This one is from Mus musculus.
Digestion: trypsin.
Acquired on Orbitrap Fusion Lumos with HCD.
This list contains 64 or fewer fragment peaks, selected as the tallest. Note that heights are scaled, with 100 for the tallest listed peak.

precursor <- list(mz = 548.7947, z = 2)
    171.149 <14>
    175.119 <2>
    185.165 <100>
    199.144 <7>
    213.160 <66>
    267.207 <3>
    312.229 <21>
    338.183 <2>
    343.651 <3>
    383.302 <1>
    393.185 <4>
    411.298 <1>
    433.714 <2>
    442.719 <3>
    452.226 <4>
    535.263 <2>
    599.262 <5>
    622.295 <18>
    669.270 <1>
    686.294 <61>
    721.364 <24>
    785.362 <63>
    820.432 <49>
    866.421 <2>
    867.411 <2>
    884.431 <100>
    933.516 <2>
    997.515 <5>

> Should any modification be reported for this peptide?
Yes. Present: oxidation on M6.

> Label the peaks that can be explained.
175.119 (y1 +R), 338.183 (y2 +Y), 452.226 (y3 +N), 599.262 (y4 +M(ox)), 686.294 (y5 +S), 343.651 (y5++), 785.362 (y6 +V), 393.185 (y6++), 884.431 (y7 +V), 442.719 (y7++), 997.515 (y8 +I), 213.160 (b2 +VI), 312.229 (b3 +V), 411.298 (b4 +V), 535.263 (y4-CH4SO), 622.295 (y5-CH4SO), 669.270 (y5-NH3), 721.364 (y6-CH4SO), 820.432 (y7-CH4SO), 866.421 (y7-H2O), 867.411 (y7-NH3), 433.714 (y7-H2O++), 933.516 (y8-CH4SO), 185.165 (a2), 383.302 (a4), 171.149 (internal VV-CO), 199.144 (internal VV)

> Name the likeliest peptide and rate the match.
VIVVSM(ox)NYR (99%)